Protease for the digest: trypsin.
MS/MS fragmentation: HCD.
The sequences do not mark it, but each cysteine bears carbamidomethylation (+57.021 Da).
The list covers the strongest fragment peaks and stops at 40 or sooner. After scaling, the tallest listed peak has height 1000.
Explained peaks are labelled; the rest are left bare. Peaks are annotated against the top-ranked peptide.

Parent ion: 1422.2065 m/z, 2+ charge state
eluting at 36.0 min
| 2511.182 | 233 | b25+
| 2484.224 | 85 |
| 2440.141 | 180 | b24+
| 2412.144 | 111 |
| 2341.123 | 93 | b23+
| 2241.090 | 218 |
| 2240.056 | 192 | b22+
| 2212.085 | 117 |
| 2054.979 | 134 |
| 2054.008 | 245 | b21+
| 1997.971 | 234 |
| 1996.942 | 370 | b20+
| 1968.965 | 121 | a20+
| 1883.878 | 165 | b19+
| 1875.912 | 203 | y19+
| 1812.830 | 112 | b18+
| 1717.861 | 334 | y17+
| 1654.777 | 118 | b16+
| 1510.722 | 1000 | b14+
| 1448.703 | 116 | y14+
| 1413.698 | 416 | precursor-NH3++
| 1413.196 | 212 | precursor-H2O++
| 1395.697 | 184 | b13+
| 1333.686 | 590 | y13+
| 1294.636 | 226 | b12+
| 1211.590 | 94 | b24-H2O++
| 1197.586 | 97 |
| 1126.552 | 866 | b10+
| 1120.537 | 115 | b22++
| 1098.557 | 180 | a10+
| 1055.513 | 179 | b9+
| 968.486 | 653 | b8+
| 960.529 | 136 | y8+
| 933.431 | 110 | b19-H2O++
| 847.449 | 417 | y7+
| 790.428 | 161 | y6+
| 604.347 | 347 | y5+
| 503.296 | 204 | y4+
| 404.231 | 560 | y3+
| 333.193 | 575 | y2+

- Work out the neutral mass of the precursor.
  2842.398 Da = 2 × (m/z − 1.00728).

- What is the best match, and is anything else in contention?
  YVLTGRYDSAPATDGSGTALGWTVAWK [almost certain]